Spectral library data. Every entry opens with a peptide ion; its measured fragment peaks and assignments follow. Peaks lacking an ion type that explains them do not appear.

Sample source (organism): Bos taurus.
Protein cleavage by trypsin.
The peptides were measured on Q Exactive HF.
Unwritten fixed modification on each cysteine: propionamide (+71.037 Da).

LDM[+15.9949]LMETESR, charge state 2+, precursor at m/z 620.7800
865.408:548 y7 | 752.322:999 y6 |
588.784:303 p-CH4SO²⁺ | 492.240:316 y4 |
376.154:696 b3 | 312.157:316 b3-CH4SO |
262.150:319 y2 | 175.119:349 y1 |
86.097:705 imm L/I
Match confidence: secure, 99%